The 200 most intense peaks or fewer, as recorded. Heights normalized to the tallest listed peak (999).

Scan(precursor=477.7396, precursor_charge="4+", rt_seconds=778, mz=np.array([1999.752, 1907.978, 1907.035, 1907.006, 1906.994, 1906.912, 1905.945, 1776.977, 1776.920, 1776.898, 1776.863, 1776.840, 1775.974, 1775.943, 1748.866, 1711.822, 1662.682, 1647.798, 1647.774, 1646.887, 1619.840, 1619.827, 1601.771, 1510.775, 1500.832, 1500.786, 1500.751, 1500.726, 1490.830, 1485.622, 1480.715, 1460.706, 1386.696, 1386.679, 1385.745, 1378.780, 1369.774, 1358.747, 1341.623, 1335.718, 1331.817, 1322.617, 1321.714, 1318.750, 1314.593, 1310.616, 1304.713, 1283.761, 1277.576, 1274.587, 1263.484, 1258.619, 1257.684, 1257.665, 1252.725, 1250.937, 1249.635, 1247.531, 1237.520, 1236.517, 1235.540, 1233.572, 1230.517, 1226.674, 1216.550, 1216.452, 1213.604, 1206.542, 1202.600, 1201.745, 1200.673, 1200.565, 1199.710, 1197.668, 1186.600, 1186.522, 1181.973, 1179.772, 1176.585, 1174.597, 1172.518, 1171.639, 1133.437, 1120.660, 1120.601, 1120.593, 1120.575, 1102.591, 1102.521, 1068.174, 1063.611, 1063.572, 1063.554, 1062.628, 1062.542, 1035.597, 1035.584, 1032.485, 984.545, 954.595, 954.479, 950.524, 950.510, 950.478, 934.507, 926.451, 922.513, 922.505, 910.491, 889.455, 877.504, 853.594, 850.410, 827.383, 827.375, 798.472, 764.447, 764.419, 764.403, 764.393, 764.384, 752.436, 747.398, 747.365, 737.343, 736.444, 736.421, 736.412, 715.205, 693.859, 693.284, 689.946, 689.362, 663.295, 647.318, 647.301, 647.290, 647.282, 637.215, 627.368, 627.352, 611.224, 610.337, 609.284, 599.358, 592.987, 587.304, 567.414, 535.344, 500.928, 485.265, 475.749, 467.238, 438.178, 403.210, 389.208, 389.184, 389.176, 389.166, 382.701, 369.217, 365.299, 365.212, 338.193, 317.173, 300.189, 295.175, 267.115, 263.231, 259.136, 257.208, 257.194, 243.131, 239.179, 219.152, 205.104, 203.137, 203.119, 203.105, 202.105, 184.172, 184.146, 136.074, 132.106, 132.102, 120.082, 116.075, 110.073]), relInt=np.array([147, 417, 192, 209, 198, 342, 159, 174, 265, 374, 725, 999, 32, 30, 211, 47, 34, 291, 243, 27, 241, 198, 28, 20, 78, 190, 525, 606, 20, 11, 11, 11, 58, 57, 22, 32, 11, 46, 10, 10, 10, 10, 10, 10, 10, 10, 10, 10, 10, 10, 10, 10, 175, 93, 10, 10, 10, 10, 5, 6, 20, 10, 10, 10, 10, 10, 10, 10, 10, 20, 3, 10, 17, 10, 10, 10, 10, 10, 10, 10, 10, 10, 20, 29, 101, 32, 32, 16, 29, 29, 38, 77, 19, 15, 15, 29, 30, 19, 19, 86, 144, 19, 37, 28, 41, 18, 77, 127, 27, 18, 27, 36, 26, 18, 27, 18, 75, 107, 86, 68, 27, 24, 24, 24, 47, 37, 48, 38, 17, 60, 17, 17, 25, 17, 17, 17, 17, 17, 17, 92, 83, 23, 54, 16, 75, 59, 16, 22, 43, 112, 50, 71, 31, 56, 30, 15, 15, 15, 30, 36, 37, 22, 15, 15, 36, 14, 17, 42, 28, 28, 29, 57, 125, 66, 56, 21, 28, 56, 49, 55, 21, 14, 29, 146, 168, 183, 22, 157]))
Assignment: KRNVEHWIGHENFEL
Estimated confidence: 99%
Modifications: none | Mass error: -7.6 ppm | Explained intensity: 31% | Cleavages seen: 10 of 14 | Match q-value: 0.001 | Source protein: UDP-glucuronic acid decarboxylase 1 (UXS1, Q8NBZ7) | Position in protein: 126-140 | Species: Homo sapiens | Order taken from the database: K1-E5
Interpreted peaks: 110.073 imm H; 120.082 imm F; 132.102 y1; 243.131 y2-H2O; 257.208 a2; 467.238 b7-NH3++; 475.749 b7++; 500.928 b12+++; 610.337 b5-NH3; 627.352 b5; 693.859 b11++; 736.421 a6; 747.398 b6-NH3; 764.419 b6; 827.375 y7-H2O; 922.505 a7; 950.510 b7; 954.479 prec++; 1035.584 a8; 1063.572 b8; 1102.591 b9-H2O; 1120.601 b9; 1257.665 b10; 1386.696 b11; 1500.751 b12; 1619.827 a13; 1647.798 b13; 1748.866 a14; 1776.863 b14

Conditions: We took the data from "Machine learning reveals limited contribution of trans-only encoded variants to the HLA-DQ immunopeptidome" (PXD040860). The sample derives from Homo sapiens. Experimental condition: run type: fraction series; strain: IHW09072; material: HLA-homozygous B lymphoblastoid cells; medium: RPMI with 15% fetal bovine serum and sodium pyruvate; extract: HLA-DQ-bound peptides (SPVL3 antibody affinity eluate); fraction: RP-HPLC fraction 22. Measurement was carried out with no protease digestion. Tandem mass spectra were obtained on TripleTOF 5600.